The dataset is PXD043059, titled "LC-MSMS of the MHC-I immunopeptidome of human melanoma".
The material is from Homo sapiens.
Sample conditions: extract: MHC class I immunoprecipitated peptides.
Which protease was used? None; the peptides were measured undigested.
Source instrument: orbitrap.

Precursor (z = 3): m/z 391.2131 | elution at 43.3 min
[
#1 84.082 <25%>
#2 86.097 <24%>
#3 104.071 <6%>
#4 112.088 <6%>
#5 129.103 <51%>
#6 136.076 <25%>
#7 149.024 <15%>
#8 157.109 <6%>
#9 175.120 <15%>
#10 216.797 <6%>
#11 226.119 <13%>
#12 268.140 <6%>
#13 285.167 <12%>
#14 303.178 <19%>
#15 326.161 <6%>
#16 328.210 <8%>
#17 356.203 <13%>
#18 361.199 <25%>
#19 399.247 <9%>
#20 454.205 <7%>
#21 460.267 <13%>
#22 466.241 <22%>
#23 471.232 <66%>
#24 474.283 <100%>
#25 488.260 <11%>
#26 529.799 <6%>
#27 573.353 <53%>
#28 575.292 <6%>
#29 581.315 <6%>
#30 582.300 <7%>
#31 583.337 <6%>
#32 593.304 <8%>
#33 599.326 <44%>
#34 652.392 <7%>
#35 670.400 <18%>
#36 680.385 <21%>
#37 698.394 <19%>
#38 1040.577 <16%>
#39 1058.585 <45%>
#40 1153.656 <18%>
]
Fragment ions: 86.097 immonium L/I, 112.088 immonium R-NH3, 136.076 immonium Y, 157.109 y1-H2O, 175.120 y1, 303.178 y3, 466.241 y4, 575.292 b6-H2O, 593.304 b6
Plausible peptides: {"EVHAVGLYGAR": "highly likely"}
Formula: C52H82N16O15
Precursor error: +2.5 ppm
Share of listed intensity explained: 17%
Taxon: Homo sapiens
Precursor neutral mass: 1170.617 Da
Order not shown by the fragments: E1-G6, G9-A10
Apparently also in the isolation window: RQADKVWRL/3 at m/z 391.23, with 285.167 b2, 356.203 b3, 471.232 b4, 474.283 y3, 573.353 y4, 599.326 b5, 698.394 b6, 1040.577 b8